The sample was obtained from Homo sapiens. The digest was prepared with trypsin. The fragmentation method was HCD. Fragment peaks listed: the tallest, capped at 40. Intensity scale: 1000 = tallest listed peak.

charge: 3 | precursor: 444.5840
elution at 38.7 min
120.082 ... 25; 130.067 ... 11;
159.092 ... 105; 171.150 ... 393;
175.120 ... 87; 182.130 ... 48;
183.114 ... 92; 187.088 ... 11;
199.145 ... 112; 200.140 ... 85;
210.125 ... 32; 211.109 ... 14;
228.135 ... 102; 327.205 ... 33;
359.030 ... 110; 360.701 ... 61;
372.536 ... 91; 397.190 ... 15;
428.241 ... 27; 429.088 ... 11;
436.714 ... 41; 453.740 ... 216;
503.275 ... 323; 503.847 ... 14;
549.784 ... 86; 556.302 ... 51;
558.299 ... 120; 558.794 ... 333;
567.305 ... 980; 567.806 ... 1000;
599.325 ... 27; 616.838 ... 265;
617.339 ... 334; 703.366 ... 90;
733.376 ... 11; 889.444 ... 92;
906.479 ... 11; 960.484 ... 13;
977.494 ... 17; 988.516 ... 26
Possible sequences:
  VVQVWFQNRR, 0.99
Formula: C61H94N20O14 | Error: +3.2 ppm | Backbone bonds with an ion: 6 of 9 | Order taken from the database: F6-R9
Peak labels:
120.082,Imm-F
159.092,Imm-W
171.150,a2
175.120,y1
199.145,b2
200.140,internal-VQ-CO
228.135,internal-VQ
327.205,b3
360.701,y5²⁺
428.241,y3-NH3
453.740,y6²⁺
503.275,y7²⁺
556.302,y4-NH3
558.794,y8-NH3²⁺
567.305,y8²⁺
567.806,y8²⁺ iso1
616.838,y9²⁺
617.339,y9²⁺ iso1
703.366,y5-NH3
889.444,y6-NH3
906.479,y6
988.516,y7-NH3